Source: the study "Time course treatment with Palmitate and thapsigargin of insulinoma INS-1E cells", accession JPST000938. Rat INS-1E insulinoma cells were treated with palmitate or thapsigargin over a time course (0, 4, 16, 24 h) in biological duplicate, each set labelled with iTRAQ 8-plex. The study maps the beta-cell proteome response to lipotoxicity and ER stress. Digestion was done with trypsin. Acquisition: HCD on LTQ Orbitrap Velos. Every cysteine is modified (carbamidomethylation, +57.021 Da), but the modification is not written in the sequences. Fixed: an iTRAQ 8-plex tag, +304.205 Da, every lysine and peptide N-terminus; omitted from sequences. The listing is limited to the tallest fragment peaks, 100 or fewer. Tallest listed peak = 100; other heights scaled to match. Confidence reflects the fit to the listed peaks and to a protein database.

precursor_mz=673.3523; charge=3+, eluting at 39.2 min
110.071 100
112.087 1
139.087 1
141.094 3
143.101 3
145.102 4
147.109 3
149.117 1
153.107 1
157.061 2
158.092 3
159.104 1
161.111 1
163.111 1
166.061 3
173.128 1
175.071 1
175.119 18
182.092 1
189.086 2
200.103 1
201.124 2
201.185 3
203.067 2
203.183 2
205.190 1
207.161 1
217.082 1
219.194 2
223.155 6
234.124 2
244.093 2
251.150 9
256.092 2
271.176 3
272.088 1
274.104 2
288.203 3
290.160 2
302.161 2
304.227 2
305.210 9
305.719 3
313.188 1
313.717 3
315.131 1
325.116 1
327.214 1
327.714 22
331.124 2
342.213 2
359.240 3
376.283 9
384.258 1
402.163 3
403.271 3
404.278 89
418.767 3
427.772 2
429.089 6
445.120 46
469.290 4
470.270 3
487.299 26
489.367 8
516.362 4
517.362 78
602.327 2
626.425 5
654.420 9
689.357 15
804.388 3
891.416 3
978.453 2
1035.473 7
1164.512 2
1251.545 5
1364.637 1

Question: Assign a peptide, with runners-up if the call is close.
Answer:
1) VIHLSEGSSDSDQAIR | 0.99

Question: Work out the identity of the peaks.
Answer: Imm-H at 110.071, Imm-R-NH3 at 112.087, SS-H2O internal at 157.061, y1-NH3 at 158.092, LS-CO internal at 173.128, SS internal at 175.071, y1 at 175.119, SE-CO internal at 189.086, QA internal at 200.103, LS internal at 201.124, SD internal at 203.067, SE internal at 217.082, IH-CO internal at 223.155, DQ internal at 244.093, IH internal at 251.150, SEG-H2O internal at 256.092, y2-NH3 at 271.176, SEG internal at 274.104, y2 at 288.203, cleaved tag at 305.210, QAI internal at 313.188, DQA internal at 315.131, b3++ at 327.714, SDQ internal at 331.124, y3-NH3 at 342.213, y3 at 359.240, a1 at 376.283, b4++ at 384.258, SDQA internal at 402.163, b1 at 404.278, b5-H2O++ at 418.767, b5++ at 427.772, y4-H2O at 469.290, y4-NH3 at 470.270, y4 at 487.299, a2 at 489.367, b2 at 517.362, y5 at 602.327, a3 at 626.425, b3 at 654.420, y6 at 689.357, y7 at 804.388, y8 at 891.416, y9 at 978.453, y10 at 1035.473, y11 at 1164.512, y12 at 1251.545, y13 at 1364.637

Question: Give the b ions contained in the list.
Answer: b1, b2, b3, b4 and b5.

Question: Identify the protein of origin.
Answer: Protein FAM234A (Fam234a, Q5M7W6, Rattus norvegicus), residues 525 to 540.

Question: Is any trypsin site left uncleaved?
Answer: No site was missed.

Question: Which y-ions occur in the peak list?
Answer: y1, y2, y3, y4, y5, y6, y7, y8, y9, y10, y11, y12 and y13.